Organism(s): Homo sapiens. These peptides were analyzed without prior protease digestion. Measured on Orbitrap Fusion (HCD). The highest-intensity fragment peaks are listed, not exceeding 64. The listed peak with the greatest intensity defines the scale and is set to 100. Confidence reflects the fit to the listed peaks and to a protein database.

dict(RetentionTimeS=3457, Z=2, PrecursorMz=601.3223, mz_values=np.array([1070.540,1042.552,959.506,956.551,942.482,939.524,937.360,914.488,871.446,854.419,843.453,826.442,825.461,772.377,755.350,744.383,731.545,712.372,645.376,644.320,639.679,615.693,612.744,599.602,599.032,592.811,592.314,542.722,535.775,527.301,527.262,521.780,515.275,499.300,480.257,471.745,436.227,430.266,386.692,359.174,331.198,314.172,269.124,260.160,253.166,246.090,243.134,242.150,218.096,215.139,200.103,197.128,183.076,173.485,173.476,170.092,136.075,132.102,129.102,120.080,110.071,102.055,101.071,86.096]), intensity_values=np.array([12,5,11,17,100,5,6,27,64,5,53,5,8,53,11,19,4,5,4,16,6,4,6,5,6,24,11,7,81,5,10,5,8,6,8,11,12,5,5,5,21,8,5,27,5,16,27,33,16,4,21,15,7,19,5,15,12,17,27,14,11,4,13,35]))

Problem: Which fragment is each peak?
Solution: 132.102 -> y1 +L | 260.160 -> y2 +Q | 331.198 -> y3 +A | 430.266 -> y4 +V | 956.551 -> y8 | 246.090 -> b2 +NM | 359.174 -> b3 +L | 515.275 -> b4 +R | 644.320 -> b5 +E | 772.377 -> b6 +Q | 386.692 -> b6 2+ | 871.446 -> b7 +V | 436.227 -> b7 2+ | 942.482 -> b8 +A | 471.745 -> b8 2+ | 1070.540 -> b9 +Q | 535.775 -> b9 2+ | 242.150 -> y2-H2O | 243.134 -> y2-NH3 | 314.172 -> y3-NH3 | 825.461 -> y7-H2O | 826.442 -> y7-NH3 | 939.524 -> y8-NH3 | 755.350 -> b6-NH3 | 854.419 -> b7-NH3 | 527.262 -> b9-NH3 2+ | 218.096 -> a2 | 744.383 -> a6 | 843.453 -> a7 | 914.488 -> a8 | 1042.552 -> a9 | 592.314 -> precursor-H2O 2+ | 592.811 -> precursor-NH3 2+ | 200.103 -> int AQ | 86.096 -> L/I immonium | 101.071 -> Q immonium | 102.055 -> E immonium

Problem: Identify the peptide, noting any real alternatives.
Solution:
#1 NMLREQVAQL (prob. 0.99)

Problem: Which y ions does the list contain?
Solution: y1, y2, y3, y4 and y8.